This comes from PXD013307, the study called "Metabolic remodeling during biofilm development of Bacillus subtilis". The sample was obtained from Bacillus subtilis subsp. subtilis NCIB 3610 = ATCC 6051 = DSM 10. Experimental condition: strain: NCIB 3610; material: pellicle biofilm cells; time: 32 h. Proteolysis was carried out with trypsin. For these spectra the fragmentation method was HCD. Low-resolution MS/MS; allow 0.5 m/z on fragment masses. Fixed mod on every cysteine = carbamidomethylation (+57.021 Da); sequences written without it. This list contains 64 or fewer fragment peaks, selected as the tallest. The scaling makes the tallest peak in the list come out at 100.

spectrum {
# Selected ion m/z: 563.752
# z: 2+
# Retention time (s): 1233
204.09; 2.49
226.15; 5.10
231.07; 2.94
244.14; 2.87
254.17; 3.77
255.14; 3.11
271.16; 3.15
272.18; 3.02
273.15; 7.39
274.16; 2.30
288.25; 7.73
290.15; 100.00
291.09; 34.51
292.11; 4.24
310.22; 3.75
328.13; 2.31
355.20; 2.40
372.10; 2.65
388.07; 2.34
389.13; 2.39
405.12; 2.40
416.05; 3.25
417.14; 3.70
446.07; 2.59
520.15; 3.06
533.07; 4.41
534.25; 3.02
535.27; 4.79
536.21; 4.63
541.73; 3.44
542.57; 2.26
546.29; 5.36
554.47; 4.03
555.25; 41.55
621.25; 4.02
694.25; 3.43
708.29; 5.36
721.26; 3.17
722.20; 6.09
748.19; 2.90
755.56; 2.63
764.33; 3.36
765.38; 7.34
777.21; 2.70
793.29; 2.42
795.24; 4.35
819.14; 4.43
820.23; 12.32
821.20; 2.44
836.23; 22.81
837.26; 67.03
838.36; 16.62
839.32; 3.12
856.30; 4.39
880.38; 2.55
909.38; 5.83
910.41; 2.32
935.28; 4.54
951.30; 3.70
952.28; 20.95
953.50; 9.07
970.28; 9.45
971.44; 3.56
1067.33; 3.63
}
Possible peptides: no peptide assigned